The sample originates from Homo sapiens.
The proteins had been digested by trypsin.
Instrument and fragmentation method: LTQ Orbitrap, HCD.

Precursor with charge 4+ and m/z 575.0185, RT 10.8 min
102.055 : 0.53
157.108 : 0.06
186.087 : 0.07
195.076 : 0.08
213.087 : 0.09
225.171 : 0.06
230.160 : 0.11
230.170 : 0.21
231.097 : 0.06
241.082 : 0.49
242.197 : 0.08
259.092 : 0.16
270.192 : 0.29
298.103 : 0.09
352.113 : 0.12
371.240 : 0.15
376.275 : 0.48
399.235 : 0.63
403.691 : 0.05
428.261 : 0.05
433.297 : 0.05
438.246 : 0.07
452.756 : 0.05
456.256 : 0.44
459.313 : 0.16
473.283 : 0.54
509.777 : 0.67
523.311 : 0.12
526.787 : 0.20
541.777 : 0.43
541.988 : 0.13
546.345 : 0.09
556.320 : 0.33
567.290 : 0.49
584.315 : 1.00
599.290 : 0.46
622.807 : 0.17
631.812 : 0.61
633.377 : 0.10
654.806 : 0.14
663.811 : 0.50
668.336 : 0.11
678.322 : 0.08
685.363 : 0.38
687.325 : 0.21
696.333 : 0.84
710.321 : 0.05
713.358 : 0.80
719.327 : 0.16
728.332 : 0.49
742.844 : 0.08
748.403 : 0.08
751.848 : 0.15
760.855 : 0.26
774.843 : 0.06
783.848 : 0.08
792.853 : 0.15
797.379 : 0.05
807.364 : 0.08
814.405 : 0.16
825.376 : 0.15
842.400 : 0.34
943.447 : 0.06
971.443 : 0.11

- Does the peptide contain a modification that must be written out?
  Reportable modification: yes; oxidation on M16 and a TMT 6/10/11-plex tag on K17.

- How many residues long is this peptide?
  The peptide is 17 residues long.

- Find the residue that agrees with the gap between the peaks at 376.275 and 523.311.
  Difference 147.036, in line with methionine (M) with oxidation (residue mass 147.035).

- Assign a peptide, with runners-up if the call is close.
  RLEGQEEEEDNRDSSM(+15.99)K(+229.16)
Confidence: near certain, 99%

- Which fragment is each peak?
  - b(5), 584.315
- b(6)-NH3, 696.333
- b(6), 713.358
- y(7)-CH4SO++, 509.777
- b(3), 399.235
- y(9)-CH4SO++, 631.812
- imm. E, 102.055
- y(9)++, 663.811
- y(10)++, 728.332
- int(EE-H2O), 241.082
- b(5)-NH3, 567.290
- y(1), 376.275
- y(8)++, 599.290
- b(4), 456.256
- y(7)++, 541.777
- a(6), 685.363
- b(7), 842.400
- a(5), 556.320
- b(2), 270.192
- y(11)-CH4SO++, 760.855
- cleaved tag, 230.170
- y(10)-H2O++, 719.327
- y(2)-CH4SO, 459.313
- a(7), 814.405
- int(EE), 259.092
- b(7)-NH3, 825.376
- y(11)++, 792.853
- a(3), 371.240
- y(9)-H2O++, 654.806
- y(2), 523.311
- b(8), 971.443
- y(4)-CH4SO, 633.377
- y(3)-CH4SO, 546.345
- y(11)-H2O++, 783.848
- y(5)-CH4SO, 748.403
- a(2), 242.197
- b(4)-H2O, 438.246
- int(GQ), 186.087
- int(EE-CO), 231.097
- a(8), 943.447
- a(4), 428.261

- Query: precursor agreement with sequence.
  Using the theoretical m/z of 575.0183, one obtains an error of +0.4 ppm.

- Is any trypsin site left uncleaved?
  The chain stayed uncut after R1 and R12, which makes 2.

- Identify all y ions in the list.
  y1, y2, y7, y8, y9, y10 and y11.